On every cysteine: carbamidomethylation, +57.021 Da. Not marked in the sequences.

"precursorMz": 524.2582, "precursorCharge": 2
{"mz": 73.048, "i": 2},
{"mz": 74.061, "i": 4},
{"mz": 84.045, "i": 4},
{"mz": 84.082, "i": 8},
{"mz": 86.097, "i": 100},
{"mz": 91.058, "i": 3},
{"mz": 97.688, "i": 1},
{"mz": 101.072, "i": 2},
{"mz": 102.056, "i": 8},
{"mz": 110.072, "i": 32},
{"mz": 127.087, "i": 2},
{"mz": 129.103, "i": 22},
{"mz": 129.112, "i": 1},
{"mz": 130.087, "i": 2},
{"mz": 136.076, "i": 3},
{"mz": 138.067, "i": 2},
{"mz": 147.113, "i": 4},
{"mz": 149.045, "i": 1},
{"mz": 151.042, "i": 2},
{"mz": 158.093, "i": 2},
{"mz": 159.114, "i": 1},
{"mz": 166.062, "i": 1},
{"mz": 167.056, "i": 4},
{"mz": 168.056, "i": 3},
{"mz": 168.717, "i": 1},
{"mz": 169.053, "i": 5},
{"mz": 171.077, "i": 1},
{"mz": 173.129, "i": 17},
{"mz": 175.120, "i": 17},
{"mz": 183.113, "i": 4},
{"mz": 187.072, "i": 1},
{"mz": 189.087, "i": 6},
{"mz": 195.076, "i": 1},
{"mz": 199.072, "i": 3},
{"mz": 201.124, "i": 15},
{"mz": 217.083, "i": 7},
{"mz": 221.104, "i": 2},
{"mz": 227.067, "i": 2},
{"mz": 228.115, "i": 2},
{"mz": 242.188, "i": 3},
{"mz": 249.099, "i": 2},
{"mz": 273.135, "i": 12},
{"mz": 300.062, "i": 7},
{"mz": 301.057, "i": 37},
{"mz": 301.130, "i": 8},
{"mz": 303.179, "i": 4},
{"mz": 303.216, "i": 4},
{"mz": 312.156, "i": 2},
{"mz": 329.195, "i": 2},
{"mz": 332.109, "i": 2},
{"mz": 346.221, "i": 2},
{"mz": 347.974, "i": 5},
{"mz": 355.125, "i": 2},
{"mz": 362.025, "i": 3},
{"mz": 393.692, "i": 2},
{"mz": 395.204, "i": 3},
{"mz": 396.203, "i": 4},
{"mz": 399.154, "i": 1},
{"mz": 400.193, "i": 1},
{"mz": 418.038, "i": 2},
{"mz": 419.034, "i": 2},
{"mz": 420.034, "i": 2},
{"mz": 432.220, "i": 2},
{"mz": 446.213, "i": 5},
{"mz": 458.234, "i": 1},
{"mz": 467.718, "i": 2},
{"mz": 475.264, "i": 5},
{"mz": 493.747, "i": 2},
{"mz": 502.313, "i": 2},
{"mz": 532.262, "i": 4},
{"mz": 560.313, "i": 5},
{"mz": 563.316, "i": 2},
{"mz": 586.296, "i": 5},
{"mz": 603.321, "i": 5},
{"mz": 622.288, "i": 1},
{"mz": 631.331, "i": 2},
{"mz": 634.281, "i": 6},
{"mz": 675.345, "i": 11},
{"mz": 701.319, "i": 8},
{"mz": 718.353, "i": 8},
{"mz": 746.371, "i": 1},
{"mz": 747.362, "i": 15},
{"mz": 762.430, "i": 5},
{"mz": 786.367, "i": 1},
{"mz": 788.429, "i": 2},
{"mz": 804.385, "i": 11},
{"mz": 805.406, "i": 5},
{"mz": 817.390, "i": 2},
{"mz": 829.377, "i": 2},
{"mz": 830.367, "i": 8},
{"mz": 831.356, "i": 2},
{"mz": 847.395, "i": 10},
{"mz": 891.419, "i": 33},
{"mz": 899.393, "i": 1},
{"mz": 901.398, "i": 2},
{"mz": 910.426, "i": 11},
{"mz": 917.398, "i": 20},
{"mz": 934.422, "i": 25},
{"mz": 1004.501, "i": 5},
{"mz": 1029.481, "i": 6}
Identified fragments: imm(E-18) at 84.045 | imm(L/I) at 86.097 | imm(Q) at 101.072 | imm(E) at 102.056 | y1-17 at 158.093 | a2 at 173.129 | y1 at 175.120 | b2-18 at 183.113 | b2 at 201.124 | b3-18 at 312.156 | y2-17 at 329.195 | internal SED at 332.109 | y2 at 346.221 | y3-17 at 458.234 | y7^2 at 467.718 | y3 at 475.264 | y4-17 at 586.296 | y4 at 603.321 | y5-17 at 701.319 | y5 at 718.353 | y6-18 at 829.377 | y6-17 at 830.367 | y6 at 847.395 | y7-17 at 917.398 | y7 at 934.422
Potential peptides: {"ISEDQEK(carb)R": "strong, 90%"}
Modifications: carbamylation on K7
Calculated monoisotopic mass: 1046.4993 Da
Explained intensity: 42%
Bonds covered: 7 of 7
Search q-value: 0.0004
Protein's organism: Enterobacter cloacae
Neutral mass: 1046.502 Da

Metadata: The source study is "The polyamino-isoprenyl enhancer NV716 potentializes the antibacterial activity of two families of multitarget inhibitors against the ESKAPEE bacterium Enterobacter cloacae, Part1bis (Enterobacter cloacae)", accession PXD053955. The sample was taken from Enterobacter cloacae. Recorded for this sample: strain: ATCC 23355; material: cell lysate; extract: streptavidin enrichment of click-labelled proteins. Digestion: trypsin. Acquisition instrument: Q Exactive Plus. Peaks come from MaxQuant's processed lists, in which most multiply charged fragments are given as 1+.